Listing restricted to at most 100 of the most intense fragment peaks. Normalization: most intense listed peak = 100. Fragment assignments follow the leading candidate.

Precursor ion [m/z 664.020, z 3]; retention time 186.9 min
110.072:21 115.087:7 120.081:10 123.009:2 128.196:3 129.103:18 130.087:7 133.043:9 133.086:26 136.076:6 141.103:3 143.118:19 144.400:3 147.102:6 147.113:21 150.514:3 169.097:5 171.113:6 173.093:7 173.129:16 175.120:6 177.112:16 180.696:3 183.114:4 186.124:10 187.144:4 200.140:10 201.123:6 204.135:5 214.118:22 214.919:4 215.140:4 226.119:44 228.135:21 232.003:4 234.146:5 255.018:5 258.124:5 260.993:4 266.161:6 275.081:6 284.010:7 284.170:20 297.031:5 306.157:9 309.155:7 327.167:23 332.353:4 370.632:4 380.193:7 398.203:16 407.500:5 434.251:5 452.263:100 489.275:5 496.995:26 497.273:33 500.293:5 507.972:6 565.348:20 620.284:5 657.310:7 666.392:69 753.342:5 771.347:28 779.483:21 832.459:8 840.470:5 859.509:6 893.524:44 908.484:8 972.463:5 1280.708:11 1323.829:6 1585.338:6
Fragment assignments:
y4: 452.26
y6: 666.39
y8: 893.52
internal PQTAV: 497.27
internal PQT: 327.17
b2: 214.12
Imm-H: 110.07
y7: 779.48
y1: 147.11
y5: 565.35
y2: 284.17
y1-H2O: 129.10
internal PQTA: 398.20
a2: 186.12
Imm-C(cam): 133.04
internal PAH: 306.16
y1-NH3: 130.09
internal PQT-H2O: 309.16
y2-H2O: 266.16
y4-H2O: 434.25
Matches: {"(carb)-GLPQTAVC(cam)NLNITLPAHK": "90%"}
Modified residues: carbamylation on the N-terminus and carbamidomethylation on C8
Molecular formula: C86H144N26O26S
Calculated monoisotopic mass: 1989.0466 Da
Share of listed intensity explained: 52%
Bond coverage: 8 of 17
From protein: Ankyrin-3 (ANK3, Q12955)
Residues whose order the peaks leave open: G1-L2, P3-L10, P15-A16

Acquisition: Derived from Homo sapiens. Experimental condition: strain: HEK293T; material: cells; method: Q Exactive, data-dependent MS/MS. The protein sample was treated with trypsin for digestion. Fragmentation mode: HCD.